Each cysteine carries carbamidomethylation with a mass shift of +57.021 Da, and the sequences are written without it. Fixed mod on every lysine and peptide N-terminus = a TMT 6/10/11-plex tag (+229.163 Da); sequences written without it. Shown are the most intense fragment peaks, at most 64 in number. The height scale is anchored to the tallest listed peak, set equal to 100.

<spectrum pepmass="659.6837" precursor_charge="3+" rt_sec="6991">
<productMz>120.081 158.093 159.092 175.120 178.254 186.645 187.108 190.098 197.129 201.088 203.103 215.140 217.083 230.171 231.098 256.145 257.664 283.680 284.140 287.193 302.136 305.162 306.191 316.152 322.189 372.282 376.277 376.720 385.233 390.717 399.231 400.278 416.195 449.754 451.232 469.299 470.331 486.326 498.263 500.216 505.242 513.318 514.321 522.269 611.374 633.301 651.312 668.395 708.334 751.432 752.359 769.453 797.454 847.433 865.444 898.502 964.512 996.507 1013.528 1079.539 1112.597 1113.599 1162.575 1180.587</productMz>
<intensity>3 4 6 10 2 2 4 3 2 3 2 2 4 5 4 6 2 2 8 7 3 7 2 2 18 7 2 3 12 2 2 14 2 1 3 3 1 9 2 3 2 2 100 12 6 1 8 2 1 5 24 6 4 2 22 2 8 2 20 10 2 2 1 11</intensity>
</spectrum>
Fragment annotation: 175.120 y1+, 322.189 y2+, 451.232 y3+, 522.269 y4+, 651.312 y5+, 752.359 y6+, 865.444 y7+, 964.512 y8+, 1079.539 y9+, 1180.587 y10+, 287.193 b1+, 400.278 b2+, 514.321 b3+, 611.374 b4+, 797.454 b5+, 898.502 b6+, 1013.528 b7+, 1112.597 b8+, 158.093 y1-NH3+, 305.162 y2-NH3+, 505.242 y4-NH3+, 633.301 y5-H2O+, 847.433 y7-H2O+, 1162.575 y10-H2O+, 996.507 b7-NH3+, 372.282 a2+, 486.326 a3+, 197.129 int LT-H2O, 201.088 int EA, 203.103 int TE-CO, 215.140 int LT, 217.083 int TD, 231.098 int TE, 256.145 int PW-CO, 284.140 int PW, 302.136 int TEA, 316.152 int TDV, 500.216 int PWTD, 120.081 immonium F, 159.092 immonium W, 230.171 tag ion, 1113.599 b8+ M+1
Candidates, best first: {"GINPWTDVLTEAEFR": "99%"}
Monoisotopic mass: 1976.0206 Da
Error: +4.4 ppm
Intensity explained: 85%
Cleavages seen: 14 of 14
Measured neutral mass: 1976.029 Da

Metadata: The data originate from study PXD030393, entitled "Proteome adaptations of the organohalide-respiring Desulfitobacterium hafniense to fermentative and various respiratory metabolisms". organism=Desulfitobacterium hafniense DCB-2. Sample details: strain: DCB-2; material: cells; extract: OFF-Gel peptide fraction; fraction: 01. Protease for the digest: trypsin. Fragmentation: HCD; instrument: Orbitrap Fusion Lumos.